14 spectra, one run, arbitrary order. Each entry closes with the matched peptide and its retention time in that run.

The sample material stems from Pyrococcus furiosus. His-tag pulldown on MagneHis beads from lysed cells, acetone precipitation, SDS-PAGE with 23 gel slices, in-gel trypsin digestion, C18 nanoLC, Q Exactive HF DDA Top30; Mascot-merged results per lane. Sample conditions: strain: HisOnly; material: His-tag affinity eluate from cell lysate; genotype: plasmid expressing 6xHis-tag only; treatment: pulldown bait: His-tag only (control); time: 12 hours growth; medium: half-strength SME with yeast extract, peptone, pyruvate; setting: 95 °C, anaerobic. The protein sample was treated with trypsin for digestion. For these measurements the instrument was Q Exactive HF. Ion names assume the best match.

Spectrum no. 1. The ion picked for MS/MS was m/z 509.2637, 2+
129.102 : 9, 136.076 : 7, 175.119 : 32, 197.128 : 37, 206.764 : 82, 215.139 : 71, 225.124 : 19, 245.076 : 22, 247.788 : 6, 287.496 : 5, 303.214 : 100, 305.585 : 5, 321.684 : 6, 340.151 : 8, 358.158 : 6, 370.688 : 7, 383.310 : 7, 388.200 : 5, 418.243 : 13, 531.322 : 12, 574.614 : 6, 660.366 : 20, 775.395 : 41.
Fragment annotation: {"y1 +R": 175.119, "y2 +K": 303.214, "y3 +D": 418.243, "y4 +I": 531.322, "y5 +E": 660.366, "y6 +D": 775.395, "y6²⁺": 388.200, "b3 +ELD": 358.158, "y5-H2O²⁺": 321.684, "b2-H2O": 225.124, "b3-H2O": 340.151, "a2": 215.139, "internal DE": 245.076}
Possible identities:
* ELDEIDKR | very strong, 99%
Eluted at 16.5 min

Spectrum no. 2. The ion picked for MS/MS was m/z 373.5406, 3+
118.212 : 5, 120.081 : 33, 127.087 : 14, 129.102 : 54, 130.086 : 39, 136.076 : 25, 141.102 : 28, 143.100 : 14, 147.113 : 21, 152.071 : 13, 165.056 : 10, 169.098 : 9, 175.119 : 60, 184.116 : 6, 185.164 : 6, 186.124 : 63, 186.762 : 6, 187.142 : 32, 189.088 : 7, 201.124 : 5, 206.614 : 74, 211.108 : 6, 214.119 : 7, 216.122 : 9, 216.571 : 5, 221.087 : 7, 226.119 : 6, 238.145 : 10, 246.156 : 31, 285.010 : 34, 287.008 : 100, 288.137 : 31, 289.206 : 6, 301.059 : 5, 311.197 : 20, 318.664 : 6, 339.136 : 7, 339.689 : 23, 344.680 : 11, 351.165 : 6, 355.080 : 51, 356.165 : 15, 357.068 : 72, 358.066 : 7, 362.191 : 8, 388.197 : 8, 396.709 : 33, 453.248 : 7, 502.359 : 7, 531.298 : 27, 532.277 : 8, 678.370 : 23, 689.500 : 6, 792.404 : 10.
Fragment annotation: {"y1 +R": 175.119, "y4 +NNK": 531.298, "y5 +F": 678.370, "y5²⁺": 339.689, "y6 +N": 792.404, "y6²⁺": 396.709, "y7²⁺ +I": 453.248, "b2 +NV": 214.119, "y6-NH3²⁺": 388.197, "a2": 186.124, "F immonium": 120.081}
Possible identities:
* NVINFNNKR | very strong, 99%
Eluted at 20.7 min

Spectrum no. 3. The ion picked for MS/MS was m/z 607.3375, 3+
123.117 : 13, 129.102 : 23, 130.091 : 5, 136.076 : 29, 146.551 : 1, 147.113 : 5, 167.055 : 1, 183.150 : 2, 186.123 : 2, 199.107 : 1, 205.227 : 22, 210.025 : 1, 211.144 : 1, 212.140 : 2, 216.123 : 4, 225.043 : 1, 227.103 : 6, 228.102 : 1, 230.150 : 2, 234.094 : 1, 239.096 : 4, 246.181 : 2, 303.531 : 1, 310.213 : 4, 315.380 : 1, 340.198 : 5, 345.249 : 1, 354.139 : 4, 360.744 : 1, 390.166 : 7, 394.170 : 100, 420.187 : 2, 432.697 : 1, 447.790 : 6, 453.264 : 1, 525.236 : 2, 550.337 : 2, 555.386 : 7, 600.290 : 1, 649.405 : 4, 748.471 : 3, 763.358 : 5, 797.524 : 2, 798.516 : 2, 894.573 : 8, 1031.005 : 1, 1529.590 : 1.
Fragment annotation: {"y1 +K": 147.113, "y2 +V": 246.181, "y3 +V": 345.249, "y5 +PI": 555.386, "y8 +GGK": 797.524, "y9 +P": 894.573, "y9²⁺": 447.790, "b6": 600.290, "b7 +Y": 763.358, "y1-H2O": 129.102, "internal PIV": 310.213, "internal PGGK": 340.198, "internal PEY": 390.166, "internal PGGKPI": 550.337, "Y immonium": 136.076}
Possible identities:
* GSTKPEYYPGGKPIVVK | very strong, 99%
Eluted at 23.9 min

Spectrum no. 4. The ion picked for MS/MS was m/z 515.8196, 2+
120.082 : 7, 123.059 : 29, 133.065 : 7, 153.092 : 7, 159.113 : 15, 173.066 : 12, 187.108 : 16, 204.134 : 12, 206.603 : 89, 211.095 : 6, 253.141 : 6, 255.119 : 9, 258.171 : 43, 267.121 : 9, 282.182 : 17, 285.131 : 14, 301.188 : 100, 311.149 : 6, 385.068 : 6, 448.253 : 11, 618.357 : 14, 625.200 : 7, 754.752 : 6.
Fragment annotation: {"y2 +GK": 204.134, "y3 +P": 301.188, "y4 +F": 448.253, "y6 +GL": 618.357, "b2 +VS": 187.108, "b3-H2O": 282.182, "a2": 159.113, "F immonium": 120.082}
Possible identities:
* VSLLGLFPGK | very strong, 99%
Eluted at 47.3 min

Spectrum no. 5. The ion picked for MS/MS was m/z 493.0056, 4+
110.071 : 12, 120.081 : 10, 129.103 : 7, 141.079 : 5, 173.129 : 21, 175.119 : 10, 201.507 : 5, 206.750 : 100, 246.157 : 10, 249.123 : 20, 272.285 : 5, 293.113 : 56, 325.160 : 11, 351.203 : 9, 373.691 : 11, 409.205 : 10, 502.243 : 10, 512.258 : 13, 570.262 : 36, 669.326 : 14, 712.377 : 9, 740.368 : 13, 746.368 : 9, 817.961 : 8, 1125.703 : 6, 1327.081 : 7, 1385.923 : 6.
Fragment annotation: {"y1 +R": 175.119, "y2 +A": 246.157, "y4 +HE": 512.258, "y5²⁺ +H": 325.160, "y6 +P": 746.368, "y6²⁺": 373.691, "y7²⁺ +A": 409.205, "y9²⁺ +AD": 502.243, "b5": 570.262, "b6 +V": 669.326, "b7 +A": 740.368, "a7": 712.377, "H immonium": 110.071}
Possible identities:
* NRPSDVALLADAPHHEAR | very strong, 99%
Eluted at 24.1 min

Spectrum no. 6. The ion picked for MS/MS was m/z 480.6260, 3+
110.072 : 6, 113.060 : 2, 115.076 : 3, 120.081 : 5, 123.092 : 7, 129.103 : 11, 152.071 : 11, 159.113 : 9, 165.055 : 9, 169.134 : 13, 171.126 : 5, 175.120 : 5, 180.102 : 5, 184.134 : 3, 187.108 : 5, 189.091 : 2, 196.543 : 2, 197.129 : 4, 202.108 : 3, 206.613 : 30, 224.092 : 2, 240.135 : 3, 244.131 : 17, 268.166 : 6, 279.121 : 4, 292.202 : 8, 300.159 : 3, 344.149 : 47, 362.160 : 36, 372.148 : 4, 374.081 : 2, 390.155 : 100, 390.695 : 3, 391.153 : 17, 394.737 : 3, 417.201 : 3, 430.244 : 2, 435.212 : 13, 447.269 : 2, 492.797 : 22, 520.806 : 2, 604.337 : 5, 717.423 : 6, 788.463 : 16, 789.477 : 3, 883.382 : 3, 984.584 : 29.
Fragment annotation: {"y1 +R": 175.120, "y5": 604.337, "y6 +L": 717.423, "y7 +A": 788.463, "y7²⁺": 394.737, "y9 +PV": 984.584, "y9²⁺": 492.797, "b2 +VS": 187.108, "b3 +G": 244.131, "a2": 159.113, "internal PVA": 268.166}
Possible identities:
* VSGVLPVALEKATR | very strong, 99%
Eluted at 34.8 min

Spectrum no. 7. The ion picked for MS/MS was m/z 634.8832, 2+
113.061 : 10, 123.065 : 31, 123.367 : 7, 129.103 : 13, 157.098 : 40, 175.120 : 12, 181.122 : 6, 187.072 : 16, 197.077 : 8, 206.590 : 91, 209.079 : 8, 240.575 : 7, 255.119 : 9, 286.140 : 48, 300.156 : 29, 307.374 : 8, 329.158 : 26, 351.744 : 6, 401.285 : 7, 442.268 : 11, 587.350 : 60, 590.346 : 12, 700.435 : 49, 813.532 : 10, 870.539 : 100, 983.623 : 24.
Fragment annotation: {"y1 +R": 175.120, "y3 +II": 401.285, "y5 +GE": 587.350, "y6 +I": 700.435, "y7 +L": 813.532, "y8 +G": 870.539, "y9 +L": 983.623, "b2 +VG": 157.098, "b3 +E": 286.140, "a2": 129.103, "internal GE": 187.072, "internal GEL": 300.156}
Possible identities:
* VGELGLIGEIIR | very strong, 99%
Eluted at 49.9 min

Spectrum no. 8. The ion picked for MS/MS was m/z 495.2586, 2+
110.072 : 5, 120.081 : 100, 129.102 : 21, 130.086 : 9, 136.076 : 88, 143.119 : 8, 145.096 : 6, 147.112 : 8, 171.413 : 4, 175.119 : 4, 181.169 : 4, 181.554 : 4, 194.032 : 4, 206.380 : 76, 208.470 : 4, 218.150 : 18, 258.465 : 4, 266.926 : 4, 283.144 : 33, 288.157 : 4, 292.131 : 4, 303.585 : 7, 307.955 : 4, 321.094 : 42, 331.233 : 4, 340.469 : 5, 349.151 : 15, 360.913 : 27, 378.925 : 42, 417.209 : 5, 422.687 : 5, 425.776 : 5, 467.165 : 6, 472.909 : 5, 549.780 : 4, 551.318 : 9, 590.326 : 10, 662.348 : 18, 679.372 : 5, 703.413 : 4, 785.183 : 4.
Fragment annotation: {"y1 +K": 147.112, "y2 +A": 218.150, "y3 +L": 331.233, "y5 +GY": 551.318, "y6 +Q": 679.372, "y1-H2O": 129.102, "y1-NH3": 130.086, "y6-NH3": 662.348, "a2": 283.144, "internal YQG": 349.151, "F immonium": 120.081, "Y immonium": 136.076}
Possible identities:
* FYQGYLAK | very strong, 99%
Eluted at 26.4 min

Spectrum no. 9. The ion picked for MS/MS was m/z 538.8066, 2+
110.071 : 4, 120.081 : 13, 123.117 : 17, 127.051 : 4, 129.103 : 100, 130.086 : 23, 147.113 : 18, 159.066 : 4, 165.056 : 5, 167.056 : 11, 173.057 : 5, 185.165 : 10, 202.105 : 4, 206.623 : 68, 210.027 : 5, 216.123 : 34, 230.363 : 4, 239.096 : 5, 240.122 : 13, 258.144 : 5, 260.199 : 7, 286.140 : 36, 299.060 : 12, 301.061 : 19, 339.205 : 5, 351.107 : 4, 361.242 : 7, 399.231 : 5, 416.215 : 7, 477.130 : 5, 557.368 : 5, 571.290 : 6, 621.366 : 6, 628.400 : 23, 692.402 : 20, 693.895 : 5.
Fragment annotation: {"y1 +K": 147.113, "y2 +L": 260.199, "y3 +T": 361.242, "y5 +IM[+15.9949]": 621.366, "y6 +A": 692.402, "b2 +GD": 173.057, "b3 +L": 286.140, "y1-H2O": 129.103, "y1-NH3": 130.086, "y5-CH4SO": 557.368, "y6-CH4SO": 628.400, "a3": 258.144}
Possible identities:
* GDLVAIM[+15.9949]TLK | very strong, 99%
Eluted at 33.8 min

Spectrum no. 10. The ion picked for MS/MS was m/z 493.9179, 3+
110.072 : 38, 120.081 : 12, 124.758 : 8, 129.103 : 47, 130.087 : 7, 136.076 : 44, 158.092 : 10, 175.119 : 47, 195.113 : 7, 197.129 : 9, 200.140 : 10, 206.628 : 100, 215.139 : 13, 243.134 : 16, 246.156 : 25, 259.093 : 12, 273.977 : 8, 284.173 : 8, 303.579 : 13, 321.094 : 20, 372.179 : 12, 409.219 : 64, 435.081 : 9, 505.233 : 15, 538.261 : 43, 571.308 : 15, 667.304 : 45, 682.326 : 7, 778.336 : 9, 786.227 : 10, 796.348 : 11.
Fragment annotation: {"y1 +R": 175.119, "y2 +A": 246.156, "y3 +Y": 409.219, "y4 +E": 538.261, "y5 +E": 667.304, "y6 +E": 796.348, "b2 +AK": 200.140, "b5 +LEE": 571.308, "y1-NH3": 158.092, "y6-H2O": 778.336, "internal LE-CO": 215.139, "internal LE": 243.134, "internal EE": 259.093, "internal LEE": 372.179, "Y immonium": 136.076}
Possible identities:
* AKLEEIEEEYAR | very strong, 99%
Eluted at 28.3 min

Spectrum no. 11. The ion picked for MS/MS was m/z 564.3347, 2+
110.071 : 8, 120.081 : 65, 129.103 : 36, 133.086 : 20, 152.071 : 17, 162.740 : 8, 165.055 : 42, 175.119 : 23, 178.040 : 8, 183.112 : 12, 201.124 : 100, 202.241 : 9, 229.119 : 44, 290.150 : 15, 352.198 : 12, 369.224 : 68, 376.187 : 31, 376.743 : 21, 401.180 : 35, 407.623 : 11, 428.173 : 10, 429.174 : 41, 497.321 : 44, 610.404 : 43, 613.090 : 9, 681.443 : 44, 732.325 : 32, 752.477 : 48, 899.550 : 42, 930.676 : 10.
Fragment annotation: {"y1 +R": 175.119, "y3 +PP": 369.224, "y4 +K": 497.321, "y5 +L": 610.404, "y6 +A": 681.443, "y7 +A": 752.477, "y7²⁺": 376.743, "y8 +F": 899.550, "b2 +DI": 229.119, "b3 +F": 376.187, "y3-NH3": 352.198, "a2": 201.124, "internal FAA": 290.150, "F immonium": 120.081}
Possible identities:
* DIFAALKPPR | very strong, 99%
Eluted at 38.6 min

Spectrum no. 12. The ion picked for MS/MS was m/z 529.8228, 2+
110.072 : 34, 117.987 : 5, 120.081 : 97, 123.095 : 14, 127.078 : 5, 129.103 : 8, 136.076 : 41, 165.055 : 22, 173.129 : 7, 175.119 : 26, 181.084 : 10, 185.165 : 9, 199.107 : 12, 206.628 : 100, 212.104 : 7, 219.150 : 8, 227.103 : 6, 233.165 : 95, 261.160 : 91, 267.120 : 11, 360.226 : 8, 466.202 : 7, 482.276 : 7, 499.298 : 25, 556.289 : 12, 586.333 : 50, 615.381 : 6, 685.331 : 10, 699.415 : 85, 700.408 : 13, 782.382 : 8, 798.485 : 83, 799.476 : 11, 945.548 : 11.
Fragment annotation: {"y1 +R": 175.119, "y4 +PNI": 499.298, "y5 +S": 586.333, "y6 +L": 699.415, "y7 +V": 798.485, "y8 +F": 945.548, "b2 +IF": 261.160, "b3 +V": 360.226, "y4-NH3": 482.276, "a2": 233.165, "internal PN": 212.104, "F immonium": 120.081}
Possible identities:
* IFVLSPNIR | very strong, 99%
Eluted at 39.4 min

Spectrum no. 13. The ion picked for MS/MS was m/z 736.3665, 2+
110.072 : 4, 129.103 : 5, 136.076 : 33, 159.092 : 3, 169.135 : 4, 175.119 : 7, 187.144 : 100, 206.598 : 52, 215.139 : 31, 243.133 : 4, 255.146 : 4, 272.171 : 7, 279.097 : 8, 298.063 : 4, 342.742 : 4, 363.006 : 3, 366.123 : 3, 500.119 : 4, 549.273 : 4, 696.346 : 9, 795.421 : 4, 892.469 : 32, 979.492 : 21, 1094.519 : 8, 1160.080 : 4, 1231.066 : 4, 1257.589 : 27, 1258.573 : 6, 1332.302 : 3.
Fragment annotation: {"y1 +R": 175.119, "y2 +P": 272.171, "y4 +YN": 549.273, "y5 +F": 696.346, "y6 +V": 795.421, "y7 +P": 892.469, "y8 +S": 979.492, "y9 +D": 1094.519, "y10 +Y": 1257.589, "b2 +TI": 215.139, "y2-NH3": 255.146, "a2": 187.144, "internal YD": 279.097, "Y immonium": 136.076}
Possible identities:
* TIYDSPVFYNPR | very strong, 99%
Eluted at 35.9 min

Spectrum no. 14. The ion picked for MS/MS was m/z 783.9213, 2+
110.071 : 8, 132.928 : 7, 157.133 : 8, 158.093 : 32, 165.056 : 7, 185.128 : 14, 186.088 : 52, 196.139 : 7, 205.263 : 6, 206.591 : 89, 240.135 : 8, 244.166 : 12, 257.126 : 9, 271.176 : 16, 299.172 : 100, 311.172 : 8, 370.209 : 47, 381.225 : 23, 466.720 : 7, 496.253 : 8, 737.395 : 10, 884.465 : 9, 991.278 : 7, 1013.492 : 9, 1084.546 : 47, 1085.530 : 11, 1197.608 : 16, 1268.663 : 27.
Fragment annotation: {"y2 +PK": 244.166, "y3 +H": 381.225, "y4 +D": 496.253, "y6 +LQ": 737.395, "y7 +F": 884.465, "y9 +AE": 1084.546, "y11 +AI": 1268.663, "b2 +NA": 186.088, "b3 +L": 299.172, "b4 +A": 370.209, "a2": 158.093, "a3": 271.176, "internal AL-CO": 157.133, "internal AL": 185.128, "H immonium": 110.071}
Possible identities:
* NALAIAEFLQDHPK | very strong, 99%
Eluted at 44.1 min